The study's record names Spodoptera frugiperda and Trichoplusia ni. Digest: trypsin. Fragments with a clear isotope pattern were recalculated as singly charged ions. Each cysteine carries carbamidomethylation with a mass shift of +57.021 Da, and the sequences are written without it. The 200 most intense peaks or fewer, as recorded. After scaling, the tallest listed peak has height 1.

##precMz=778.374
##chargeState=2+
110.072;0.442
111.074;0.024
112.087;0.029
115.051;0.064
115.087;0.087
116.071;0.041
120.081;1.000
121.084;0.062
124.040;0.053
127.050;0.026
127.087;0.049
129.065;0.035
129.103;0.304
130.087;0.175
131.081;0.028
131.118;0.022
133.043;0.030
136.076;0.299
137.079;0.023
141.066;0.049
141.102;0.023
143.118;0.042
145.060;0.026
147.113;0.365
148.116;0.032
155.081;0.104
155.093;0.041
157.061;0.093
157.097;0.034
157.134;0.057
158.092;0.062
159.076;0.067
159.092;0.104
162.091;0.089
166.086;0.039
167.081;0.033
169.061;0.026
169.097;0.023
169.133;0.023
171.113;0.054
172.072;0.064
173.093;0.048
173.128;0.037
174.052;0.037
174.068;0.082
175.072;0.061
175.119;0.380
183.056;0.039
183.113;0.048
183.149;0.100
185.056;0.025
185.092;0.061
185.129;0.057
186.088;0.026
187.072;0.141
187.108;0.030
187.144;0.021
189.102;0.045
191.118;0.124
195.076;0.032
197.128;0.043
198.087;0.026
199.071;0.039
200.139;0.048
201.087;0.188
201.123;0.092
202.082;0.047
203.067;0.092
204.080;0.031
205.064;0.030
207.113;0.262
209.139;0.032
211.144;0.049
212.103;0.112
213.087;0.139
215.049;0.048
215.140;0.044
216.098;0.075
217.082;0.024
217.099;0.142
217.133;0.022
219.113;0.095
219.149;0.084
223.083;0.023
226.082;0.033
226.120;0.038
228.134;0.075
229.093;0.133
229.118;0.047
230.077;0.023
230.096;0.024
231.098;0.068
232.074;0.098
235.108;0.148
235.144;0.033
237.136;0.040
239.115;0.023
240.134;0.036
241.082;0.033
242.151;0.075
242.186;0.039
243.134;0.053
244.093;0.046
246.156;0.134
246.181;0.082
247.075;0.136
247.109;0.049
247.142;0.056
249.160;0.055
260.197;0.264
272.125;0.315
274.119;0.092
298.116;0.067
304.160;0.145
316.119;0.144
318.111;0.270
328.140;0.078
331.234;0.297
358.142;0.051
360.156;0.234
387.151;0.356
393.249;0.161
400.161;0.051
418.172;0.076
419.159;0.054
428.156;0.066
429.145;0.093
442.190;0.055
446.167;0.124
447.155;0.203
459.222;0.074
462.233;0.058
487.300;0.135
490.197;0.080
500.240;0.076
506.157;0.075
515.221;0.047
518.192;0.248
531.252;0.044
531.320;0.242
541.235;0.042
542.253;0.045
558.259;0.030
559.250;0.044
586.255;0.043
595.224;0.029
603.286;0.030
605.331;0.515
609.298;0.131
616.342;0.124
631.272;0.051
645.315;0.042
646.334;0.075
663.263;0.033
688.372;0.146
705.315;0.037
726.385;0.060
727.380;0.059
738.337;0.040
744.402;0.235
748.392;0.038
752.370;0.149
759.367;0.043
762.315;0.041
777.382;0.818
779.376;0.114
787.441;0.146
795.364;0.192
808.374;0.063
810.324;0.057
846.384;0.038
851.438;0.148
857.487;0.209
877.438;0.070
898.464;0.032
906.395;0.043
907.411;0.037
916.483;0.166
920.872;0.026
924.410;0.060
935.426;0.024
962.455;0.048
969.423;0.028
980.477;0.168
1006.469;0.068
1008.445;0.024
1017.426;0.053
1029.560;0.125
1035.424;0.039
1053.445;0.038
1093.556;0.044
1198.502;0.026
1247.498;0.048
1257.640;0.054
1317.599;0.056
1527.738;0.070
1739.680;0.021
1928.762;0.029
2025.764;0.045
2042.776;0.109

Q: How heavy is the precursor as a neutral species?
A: First m/z − 1.00728, then × 2: 1554.733 Da.

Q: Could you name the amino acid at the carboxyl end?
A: Lysine [K].

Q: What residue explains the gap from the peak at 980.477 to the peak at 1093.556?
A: Spacing 113.079 -> leucine or isoleucine (L/I), residue mass 113.084.

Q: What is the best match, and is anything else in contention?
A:
1. FSGGNLEVM(ox)PDFVK - 0.99

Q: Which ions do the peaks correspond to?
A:
ion	m/z
immonium F	120.081
immonium F isotope	121.084
y1-H2O	129.103
y1-NH3	130.087
y1	147.113
y1 isotope	148.116
internal SGG	202.082
a2	207.113
b2-H2O	217.099
internal GGN	229.093
internal GGN isotope	230.096
b2	235.108
y2	246.181
b3-H2O	274.119
internal PDF	360.156
y3	393.249
b5-NH3	446.167
internal PDFV	459.222
b6-NH3	559.250
y5	605.331
b7	705.315
y6	752.370
y7-CH4SO	787.441
y7	851.438
y8-CH4SO	916.483
y8-H2O	962.455
y8	980.477
y9-CH4SO	1029.560
y9	1093.556
y12-CH4SO	1257.640